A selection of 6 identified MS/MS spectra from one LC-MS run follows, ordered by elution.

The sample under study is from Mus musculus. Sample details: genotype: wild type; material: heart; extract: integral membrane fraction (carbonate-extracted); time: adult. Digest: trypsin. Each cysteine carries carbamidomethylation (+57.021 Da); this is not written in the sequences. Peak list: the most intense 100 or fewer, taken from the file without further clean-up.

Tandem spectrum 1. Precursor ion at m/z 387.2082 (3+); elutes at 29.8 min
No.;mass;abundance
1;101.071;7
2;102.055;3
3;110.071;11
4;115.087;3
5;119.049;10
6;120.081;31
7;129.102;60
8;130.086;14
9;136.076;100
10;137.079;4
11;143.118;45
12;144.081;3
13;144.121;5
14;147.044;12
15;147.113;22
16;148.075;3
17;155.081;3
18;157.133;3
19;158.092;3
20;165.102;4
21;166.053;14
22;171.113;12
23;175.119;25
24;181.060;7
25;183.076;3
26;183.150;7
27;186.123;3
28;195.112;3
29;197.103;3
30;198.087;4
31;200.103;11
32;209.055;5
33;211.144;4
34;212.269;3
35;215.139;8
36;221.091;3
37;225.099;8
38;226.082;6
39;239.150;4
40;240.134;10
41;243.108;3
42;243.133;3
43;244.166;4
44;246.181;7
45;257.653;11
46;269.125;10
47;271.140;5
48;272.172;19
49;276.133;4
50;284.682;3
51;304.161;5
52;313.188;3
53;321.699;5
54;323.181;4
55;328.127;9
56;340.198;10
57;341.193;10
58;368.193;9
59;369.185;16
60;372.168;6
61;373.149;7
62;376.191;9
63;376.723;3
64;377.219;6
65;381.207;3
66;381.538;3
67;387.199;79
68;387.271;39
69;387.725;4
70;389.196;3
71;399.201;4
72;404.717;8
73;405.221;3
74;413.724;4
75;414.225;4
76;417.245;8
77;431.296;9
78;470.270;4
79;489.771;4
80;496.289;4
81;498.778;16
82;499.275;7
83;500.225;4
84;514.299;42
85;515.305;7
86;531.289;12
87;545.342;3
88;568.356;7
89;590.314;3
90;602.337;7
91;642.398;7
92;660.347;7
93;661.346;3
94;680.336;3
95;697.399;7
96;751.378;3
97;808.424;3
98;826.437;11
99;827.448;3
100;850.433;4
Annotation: y1 (147.113), y2 (246.181), y4 (431.296), y5 (568.356), y5²⁺ (284.682), y6 (697.399), y7 (826.437), y7²⁺ (413.724), y8²⁺ (470.270), y9²⁺ (498.778), b2 (221.091), y1-H2O (129.102), y1-NH3 (130.086), y6-H2O²⁺ (340.198), y7-H2O (808.424), y7-H2O²⁺ (404.717), y9-H2O²⁺ (489.771), prec-H2O³⁺ (381.207), int HGK (323.181), imm. E (102.055), imm. H (110.071), imm. Y (136.076), imm. Y iso1 (137.079), prec-H2O³⁺ iso1 (381.538), y7-H2O²⁺ iso1 (405.221), y7²⁺ iso1 (414.225)
What it could be:
  YGIEEHGKVK (confidence 0.99)

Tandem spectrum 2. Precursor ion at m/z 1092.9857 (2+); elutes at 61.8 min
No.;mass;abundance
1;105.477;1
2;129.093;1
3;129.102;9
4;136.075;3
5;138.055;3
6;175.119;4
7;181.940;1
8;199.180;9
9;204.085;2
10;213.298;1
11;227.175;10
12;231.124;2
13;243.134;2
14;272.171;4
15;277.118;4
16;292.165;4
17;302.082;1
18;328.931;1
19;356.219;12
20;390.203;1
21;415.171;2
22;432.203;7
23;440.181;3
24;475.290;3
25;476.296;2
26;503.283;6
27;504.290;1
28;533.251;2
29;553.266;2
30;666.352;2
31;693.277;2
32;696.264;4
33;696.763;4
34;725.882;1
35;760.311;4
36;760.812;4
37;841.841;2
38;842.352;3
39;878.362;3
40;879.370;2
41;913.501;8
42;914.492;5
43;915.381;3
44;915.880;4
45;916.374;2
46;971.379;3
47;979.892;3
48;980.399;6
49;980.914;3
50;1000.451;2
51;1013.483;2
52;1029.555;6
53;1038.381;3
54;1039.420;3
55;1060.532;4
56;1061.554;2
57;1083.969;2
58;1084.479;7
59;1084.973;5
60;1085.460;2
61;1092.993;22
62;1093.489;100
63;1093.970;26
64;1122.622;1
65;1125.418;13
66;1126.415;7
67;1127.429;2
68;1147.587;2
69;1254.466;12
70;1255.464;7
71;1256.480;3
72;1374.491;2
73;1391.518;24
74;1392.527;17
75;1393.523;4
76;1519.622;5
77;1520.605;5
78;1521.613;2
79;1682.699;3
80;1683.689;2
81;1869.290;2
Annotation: y1 (175.119), y3 (432.203), y4 (533.251), y5 (693.277), y7 (878.362), y8 (1038.381), y9 (1125.418), y10 (1254.466), y11 (1391.518), y11²⁺ (696.264), y12 (1519.622), y12²⁺ (760.311), y13 (1682.699), y13²⁺ (841.841), y14²⁺ (915.381), y15²⁺ (979.892), b2 (227.175), b3 (356.219), b4 (503.283), b5 (666.352), b8 (1060.532), b9 (1147.587), y3-NH3 (415.171), y11-NH3 (1374.491), y15-NH3²⁺ (971.379), b7-H2O (913.501), b7-NH3 (914.492), a2 (199.180), a4 (475.290), prec-H2O²⁺ (1083.969), prec-NH3²⁺ (1084.479), int IE (243.134), int EF (277.118), int YK (292.165), int IEF (390.203), int EFY (440.181), int IEFY (553.266), imm. Y (136.075), a4 iso1 (476.296), b4 iso1 (504.290), y11²⁺ iso1 (696.763), y12²⁺ iso1 (760.812), y7 iso1 (879.370), y14²⁺ iso1 (915.880), y14²⁺ iso2 (916.374), y15²⁺ iso1 (980.399), prec-NH3²⁺ iso1 (1084.973), y9 iso1 (1126.415), y10 iso1 (1255.464), y11 iso1 (1392.527), y11 iso2 (1393.523), y13 iso1 (1683.689)
What it could be:
  LIEFYKHESCGQCTPCR (confidence 0.99)

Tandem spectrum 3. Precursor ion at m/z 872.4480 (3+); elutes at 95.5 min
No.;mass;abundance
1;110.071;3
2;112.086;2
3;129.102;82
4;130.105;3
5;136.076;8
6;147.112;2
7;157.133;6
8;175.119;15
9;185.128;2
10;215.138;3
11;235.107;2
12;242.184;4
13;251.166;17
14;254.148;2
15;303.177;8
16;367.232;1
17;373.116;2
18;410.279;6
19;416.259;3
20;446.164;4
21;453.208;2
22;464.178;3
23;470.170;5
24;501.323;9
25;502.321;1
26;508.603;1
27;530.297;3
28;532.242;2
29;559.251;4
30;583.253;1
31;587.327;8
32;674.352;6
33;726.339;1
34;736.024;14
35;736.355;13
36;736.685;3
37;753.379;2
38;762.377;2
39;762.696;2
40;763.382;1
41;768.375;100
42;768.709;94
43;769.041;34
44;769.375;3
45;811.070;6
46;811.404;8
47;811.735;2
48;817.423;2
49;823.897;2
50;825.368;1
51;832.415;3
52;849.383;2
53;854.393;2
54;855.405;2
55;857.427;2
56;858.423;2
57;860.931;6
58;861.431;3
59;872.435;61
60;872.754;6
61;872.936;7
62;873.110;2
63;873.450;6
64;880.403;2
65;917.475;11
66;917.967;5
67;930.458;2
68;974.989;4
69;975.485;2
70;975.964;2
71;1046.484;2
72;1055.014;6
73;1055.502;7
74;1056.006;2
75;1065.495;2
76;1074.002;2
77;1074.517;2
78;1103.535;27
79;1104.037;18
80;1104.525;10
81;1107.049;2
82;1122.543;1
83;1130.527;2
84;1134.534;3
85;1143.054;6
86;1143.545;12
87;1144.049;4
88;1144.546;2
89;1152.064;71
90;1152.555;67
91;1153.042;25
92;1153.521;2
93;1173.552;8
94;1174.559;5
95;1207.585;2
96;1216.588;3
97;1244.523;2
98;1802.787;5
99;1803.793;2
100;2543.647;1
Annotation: y1 (175.119), y4 (501.323), y4²⁺ (251.166), y10²⁺ (530.297), y15²⁺ (817.423), y16²⁺ (860.931), y17²⁺ (917.475), y18²⁺ (974.989), y19²⁺ (1055.014), y20²⁺ (1103.535), y21²⁺ (1152.064), y21³⁺ (768.375), y22³⁺ (811.070), b2 (185.128), b4 (410.279), b22²⁺ (1143.054), y19-NH3²⁺ (1046.484), y21-NH3²⁺ (1143.545), y22-NH3²⁺ (1207.585), b22-NH3²⁺ (1134.534), a2 (157.133), int PCD (373.116), int PPCD (470.170), int PPCDL (583.253), imm. R-NH3 (112.086), y21³⁺ iso1 (768.709), y21³⁺ iso2 (769.041), y21³⁺ iso3 (769.375), y22³⁺ iso1 (811.404), y22³⁺ iso2 (811.735), y16²⁺ iso1 (861.431), y18²⁺ iso1 (975.485), y20²⁺ iso1 (1104.037), y21-NH3²⁺ iso1 (1144.049), y21-NH3²⁺ iso2 (1144.546)
What it could be:
  ALKPPCDLSMQSVEIAGTTDGIRR (confidence 0.99)

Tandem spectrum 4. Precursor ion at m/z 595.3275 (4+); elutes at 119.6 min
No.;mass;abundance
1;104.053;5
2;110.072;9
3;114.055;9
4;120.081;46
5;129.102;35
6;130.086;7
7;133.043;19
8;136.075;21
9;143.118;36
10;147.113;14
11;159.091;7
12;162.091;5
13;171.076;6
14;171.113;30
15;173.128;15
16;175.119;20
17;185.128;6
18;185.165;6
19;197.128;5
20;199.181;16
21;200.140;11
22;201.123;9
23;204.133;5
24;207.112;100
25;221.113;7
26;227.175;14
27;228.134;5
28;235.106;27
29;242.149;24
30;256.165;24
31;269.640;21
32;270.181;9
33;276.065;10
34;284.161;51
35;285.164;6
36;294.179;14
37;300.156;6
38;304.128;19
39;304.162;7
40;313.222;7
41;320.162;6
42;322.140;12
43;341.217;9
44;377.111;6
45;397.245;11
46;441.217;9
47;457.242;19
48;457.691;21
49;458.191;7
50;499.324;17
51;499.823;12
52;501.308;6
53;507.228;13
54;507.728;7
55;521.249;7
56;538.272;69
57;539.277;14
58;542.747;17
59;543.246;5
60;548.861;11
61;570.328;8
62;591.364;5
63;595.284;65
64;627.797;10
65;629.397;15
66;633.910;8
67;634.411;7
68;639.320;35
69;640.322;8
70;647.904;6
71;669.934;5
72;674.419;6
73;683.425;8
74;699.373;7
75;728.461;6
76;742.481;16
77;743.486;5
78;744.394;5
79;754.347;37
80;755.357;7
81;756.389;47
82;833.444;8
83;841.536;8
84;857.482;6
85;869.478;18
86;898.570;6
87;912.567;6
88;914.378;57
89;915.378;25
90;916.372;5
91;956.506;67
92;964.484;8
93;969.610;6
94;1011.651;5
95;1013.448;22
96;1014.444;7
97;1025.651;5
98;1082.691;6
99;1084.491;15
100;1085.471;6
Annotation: y1 (175.119), y2 (304.162), y3 (441.217), y3²⁺ (221.113), y4 (538.272), y4²⁺ (269.640), y5 (639.320), y5²⁺ (320.162), y6 (754.347), y7 (914.378), y7²⁺ (457.691), y8 (1013.448), y8²⁺ (507.228), y9 (1084.491), y9²⁺ (542.747), y11²⁺ (627.797), b1 (114.055), b2 (171.076), b3 (284.161), b4 (397.245), b12²⁺ (591.364), b13²⁺ (647.904), b14²⁺ (683.425), y4-NH3 (521.249), b14-H2O²⁺ (674.419), a3 (256.165), int GLA (242.149), int GLV (270.181), int VGLA (341.217), int CDT (377.111), imm. H (110.072), imm. C(cam) (133.043), b3 iso1 (285.164), y7²⁺ iso1 (458.191), y8²⁺ iso1 (507.728), y4 iso1 (539.277), y9²⁺ iso1 (543.246), y5 iso1 (640.322), y6 iso1 (755.357), y7 iso1 (915.378), y8 iso1 (1014.444)
What it could be:
  [+42.0106]-AGLLKKTTGLVGLAVCDTPHER (confidence 0.99)
Probable co-eluting peptide: SFSLGEIYFK [z=2] - y1 (147.113), b2 (235.106), y2 (294.179), b3 (322.140), y3 (457.242), y4 (570.328), y5 (699.373), y6 (756.389), y7 (869.478), y8 (956.506)

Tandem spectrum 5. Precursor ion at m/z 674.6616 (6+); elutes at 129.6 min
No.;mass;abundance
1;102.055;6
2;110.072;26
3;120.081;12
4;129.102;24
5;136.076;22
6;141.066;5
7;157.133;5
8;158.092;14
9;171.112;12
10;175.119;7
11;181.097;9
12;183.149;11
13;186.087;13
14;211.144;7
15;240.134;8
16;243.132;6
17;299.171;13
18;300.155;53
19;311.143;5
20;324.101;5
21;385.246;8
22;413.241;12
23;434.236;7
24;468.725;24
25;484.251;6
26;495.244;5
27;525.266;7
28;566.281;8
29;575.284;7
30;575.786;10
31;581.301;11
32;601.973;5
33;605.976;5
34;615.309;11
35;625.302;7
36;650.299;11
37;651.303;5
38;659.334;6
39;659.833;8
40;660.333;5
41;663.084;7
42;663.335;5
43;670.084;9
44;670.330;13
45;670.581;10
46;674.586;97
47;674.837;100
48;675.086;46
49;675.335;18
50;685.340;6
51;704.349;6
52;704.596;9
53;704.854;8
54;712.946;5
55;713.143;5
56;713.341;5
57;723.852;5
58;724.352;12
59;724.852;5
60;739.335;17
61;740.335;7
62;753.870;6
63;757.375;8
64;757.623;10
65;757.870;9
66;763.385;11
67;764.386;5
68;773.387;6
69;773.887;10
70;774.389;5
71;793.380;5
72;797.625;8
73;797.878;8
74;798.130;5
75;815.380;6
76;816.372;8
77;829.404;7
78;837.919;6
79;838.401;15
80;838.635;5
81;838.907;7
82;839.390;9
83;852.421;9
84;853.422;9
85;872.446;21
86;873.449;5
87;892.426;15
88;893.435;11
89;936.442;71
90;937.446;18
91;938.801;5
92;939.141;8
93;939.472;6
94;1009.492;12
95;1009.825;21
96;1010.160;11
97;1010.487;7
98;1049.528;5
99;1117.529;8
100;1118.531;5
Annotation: y1 (175.119), y4 (434.236), y11²⁺ (685.340), y12²⁺ (753.870), y23³⁺ (938.801), y25³⁺ (1009.492), b2 (186.087), b3 (299.171), b5 (484.251), b6 (581.301), y7-NH3 (815.380), a2 (158.092), imm. E (102.055), imm. H (110.072), imm. F (120.081), imm. Y (136.076), y23³⁺ iso1 (939.141), y23³⁺ iso2 (939.472), y25³⁺ iso1 (1009.825), y25³⁺ iso2 (1010.160), y25³⁺ iso3 (1010.487)
What it could be:
  NALANPLYCPDYRMGKITSEELHYFVQNHFTSAR (confidence 0.90)

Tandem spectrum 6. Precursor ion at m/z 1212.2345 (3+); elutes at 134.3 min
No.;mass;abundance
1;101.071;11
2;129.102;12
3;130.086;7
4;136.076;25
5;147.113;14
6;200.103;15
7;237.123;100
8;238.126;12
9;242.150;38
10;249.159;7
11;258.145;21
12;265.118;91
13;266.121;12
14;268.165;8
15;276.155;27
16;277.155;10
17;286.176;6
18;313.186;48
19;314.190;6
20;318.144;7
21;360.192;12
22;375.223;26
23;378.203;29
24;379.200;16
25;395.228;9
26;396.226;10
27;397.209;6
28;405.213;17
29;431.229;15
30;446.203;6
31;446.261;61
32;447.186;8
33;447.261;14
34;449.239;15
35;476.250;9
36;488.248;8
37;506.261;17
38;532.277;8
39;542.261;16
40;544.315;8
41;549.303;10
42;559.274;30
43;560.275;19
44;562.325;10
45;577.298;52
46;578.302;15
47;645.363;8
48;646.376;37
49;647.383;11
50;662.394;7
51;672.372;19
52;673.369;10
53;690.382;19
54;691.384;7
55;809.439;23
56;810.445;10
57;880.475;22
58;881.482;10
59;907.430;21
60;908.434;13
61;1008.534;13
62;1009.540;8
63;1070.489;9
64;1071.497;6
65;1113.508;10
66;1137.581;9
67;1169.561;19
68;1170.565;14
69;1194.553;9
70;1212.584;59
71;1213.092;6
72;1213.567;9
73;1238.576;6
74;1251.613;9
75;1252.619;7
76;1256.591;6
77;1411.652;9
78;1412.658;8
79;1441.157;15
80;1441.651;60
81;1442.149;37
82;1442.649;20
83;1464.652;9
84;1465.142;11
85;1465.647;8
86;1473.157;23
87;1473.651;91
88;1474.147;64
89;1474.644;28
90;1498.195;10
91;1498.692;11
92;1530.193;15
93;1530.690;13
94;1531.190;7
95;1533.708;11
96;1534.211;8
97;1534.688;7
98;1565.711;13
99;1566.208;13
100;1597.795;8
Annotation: y1 (147.113), y2 (276.155), y3 (375.223), y4 (446.261), y6 (646.376), y7 (809.439), y8 (880.475), y9 (1008.534), y10 (1137.581), y11 (1251.613), y12 (1411.652), y24²⁺ (1473.157), b2 (265.118), b3 (378.203), b4 (506.261), b5 (577.298), b6 (690.382), y1-H2O (129.102), y1-NH3 (130.086), y2-H2O (258.145), y24-CH4SO²⁺ (1441.157), y24-NH3²⁺ (1464.652), b3-H2O (360.192), b4-H2O (488.248), b6-H2O (672.372), a2 (237.123), a5 (549.303), int QA (200.103), int LQ (242.150), int YL-CO (249.159), int YL (277.155), int LQA (313.186), int YLQ (405.213), int YLQA (476.250), imm. Q (101.071), imm. Y (136.076), a2 iso1 (238.126), b2 iso1 (266.121), int LQA iso1 (314.190), y4 iso1 (447.261), b5 iso1 (578.302), y6 iso1 (647.383), b6 iso1 (691.384), y7 iso1 (810.445), y8 iso1 (881.482), y9 iso1 (1009.540), y11 iso1 (1252.619), y12 iso1 (1412.658), y24-NH3²⁺ iso1 (1465.142), y24-NH3²⁺ iso2 (1465.647)
What it could be:
  TYLQALPYFDRLDYVSMM[+15.9949]CNEQAYSIAVEK (confidence 0.85)
  TYLQALPYFDRLDYVSM[+15.9949]MCNEQAYSIAVEK (confidence 0.15)
Too few site-determining ions to place the modification firmly.